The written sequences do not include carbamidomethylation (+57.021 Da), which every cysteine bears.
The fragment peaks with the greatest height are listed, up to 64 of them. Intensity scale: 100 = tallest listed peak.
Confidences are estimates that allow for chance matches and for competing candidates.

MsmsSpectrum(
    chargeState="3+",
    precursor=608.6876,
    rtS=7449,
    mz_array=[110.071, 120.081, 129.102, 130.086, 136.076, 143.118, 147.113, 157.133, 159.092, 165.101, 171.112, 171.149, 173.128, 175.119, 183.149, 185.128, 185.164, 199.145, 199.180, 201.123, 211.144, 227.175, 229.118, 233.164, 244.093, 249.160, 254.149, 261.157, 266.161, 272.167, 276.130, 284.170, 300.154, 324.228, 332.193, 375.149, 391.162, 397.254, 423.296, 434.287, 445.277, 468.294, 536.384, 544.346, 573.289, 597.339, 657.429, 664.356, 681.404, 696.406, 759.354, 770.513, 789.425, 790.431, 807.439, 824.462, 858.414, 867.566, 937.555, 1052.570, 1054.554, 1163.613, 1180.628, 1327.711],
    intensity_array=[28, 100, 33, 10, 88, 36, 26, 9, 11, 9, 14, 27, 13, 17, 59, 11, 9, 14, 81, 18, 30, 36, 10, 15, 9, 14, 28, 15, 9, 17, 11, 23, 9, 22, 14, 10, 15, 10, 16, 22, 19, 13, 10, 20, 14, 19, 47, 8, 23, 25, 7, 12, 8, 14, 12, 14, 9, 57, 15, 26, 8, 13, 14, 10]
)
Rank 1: VVSSEALDGVPILVLANK
ID confidence: 99%
Modified residues: none
Elemental formula: C82H142N20O26
Monoisotopic mass: 1823.0404 Da
Protein: ADP-ribosylation factor-related protein 1 (Arfrp1, Q8BXL7)
Residues: 118-135
Protein's organism: Mus musculus
Neutral mass: 1823.041 Da
Order not shown by the fragments: S3-A6, L7-G9
Ions assigned:
y1-H2O	129.102
y1-NH3	130.086
y1	147.113
a2	171.149
b2	199.145
internal-GVP	254.149
y2	261.157
internal-ALD	300.154
internal-PIL	324.228
y3	332.193
internal-SSEA	375.149
internal-VPIL	423.296
y8++	434.287
y4	445.277
internal-PILVL	536.384
y5	544.346
b6	573.289
y6	657.429
y7	770.513
b9	858.414
y8	867.566

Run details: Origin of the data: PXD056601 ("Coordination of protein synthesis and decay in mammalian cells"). Source organism: Mus musculus. Digested with trypsin. Note that the data were acquired on Orbitrap Exploris 480 with HCD fragmentation.